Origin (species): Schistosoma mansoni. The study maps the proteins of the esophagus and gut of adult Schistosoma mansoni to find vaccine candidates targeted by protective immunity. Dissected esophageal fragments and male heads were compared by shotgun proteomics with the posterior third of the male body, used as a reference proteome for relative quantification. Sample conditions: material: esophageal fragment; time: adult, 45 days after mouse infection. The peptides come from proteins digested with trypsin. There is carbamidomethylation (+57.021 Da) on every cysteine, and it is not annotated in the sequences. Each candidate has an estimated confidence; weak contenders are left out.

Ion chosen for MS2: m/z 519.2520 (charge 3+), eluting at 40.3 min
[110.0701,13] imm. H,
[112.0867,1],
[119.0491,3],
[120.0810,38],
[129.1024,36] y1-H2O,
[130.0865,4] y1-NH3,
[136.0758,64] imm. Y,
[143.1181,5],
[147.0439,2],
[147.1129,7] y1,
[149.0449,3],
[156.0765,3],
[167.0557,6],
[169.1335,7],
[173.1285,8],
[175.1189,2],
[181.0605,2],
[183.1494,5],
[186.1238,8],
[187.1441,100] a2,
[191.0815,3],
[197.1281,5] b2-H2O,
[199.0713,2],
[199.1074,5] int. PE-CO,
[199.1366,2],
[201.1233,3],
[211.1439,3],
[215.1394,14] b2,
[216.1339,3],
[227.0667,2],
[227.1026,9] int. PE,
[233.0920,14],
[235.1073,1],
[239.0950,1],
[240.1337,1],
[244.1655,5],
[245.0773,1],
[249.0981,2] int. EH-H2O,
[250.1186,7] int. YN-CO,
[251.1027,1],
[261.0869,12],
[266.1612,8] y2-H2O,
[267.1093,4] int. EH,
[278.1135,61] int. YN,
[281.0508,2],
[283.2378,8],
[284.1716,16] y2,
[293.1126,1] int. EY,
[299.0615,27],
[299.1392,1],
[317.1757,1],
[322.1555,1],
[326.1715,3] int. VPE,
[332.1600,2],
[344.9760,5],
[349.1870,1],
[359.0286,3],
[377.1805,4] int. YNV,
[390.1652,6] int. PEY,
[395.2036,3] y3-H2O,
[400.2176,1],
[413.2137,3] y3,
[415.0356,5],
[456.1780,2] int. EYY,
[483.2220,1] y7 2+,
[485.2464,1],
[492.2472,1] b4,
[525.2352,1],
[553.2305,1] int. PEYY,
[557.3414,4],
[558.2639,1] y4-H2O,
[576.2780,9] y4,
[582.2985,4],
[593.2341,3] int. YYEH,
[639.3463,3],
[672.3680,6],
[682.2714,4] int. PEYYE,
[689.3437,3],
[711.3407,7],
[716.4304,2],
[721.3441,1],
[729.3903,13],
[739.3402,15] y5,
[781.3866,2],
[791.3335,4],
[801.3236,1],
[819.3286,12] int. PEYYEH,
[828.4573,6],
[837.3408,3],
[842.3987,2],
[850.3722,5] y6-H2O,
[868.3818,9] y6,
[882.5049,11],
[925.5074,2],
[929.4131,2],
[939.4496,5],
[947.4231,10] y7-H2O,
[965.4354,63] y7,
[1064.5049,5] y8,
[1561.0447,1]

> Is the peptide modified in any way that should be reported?
Nope.

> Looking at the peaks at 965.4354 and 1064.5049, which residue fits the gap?
The spacing comes out at 99.0695. That corresponds to valine (V), residue mass 99.0684.

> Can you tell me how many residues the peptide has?
A total of 12 residues.

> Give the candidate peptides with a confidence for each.
1. TIYNVPEYYEHK (confidence 99%)
Looks chimeric with: IPVGPETLGR [z=2] - y1 175.12, b2 211.14, y6 672.37, y7 729.39, y8 828.46, y9 925.51